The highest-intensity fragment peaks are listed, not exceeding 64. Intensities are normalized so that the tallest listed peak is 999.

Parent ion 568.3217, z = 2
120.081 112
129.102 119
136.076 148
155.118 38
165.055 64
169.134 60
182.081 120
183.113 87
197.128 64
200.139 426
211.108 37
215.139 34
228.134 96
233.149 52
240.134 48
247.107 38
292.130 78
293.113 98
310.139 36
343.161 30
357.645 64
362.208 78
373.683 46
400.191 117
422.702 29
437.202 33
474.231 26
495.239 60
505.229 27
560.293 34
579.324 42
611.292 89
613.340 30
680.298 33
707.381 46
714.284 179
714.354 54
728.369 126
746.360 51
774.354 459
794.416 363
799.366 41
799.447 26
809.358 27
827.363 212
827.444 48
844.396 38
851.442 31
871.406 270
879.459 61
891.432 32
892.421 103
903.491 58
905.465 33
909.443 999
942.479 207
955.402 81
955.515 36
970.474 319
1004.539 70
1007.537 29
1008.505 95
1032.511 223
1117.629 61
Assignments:
120.08	immonium F
215.14	y2-H2O
233.15	y2
240.13	b2-H2O
903.49	b7
1004.54	b8
1007.54	y8
Likeliest peptide: KEFLQEKTL
ID confidence: 45%
Also possible: KKQFEELTL, 15%; other, 40%
The fragments do not clearly separate these candidates.
Observed mass: 1134.629 Da
Apparently also in the isolation window: NLDSQRLQY/2 at m/z 568.79, with y1 182.08, b2 228.13, y2 310.14, b3 343.16, y4 579.32, y5 707.38, b6 714.35, y6 794.42, y7 909.44

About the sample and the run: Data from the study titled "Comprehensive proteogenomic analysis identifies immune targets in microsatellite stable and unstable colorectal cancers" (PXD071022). The sample analysed here came from Homo sapiens. Sample details: material: primary tumor tissue (large intestine); clinical group: colorectal adenocarcinoma; extract: HLA class I peptides (W6/32 immunoprecipitation). Undigested sample; no protease applied. The instrument used was Orbitrap Ascend.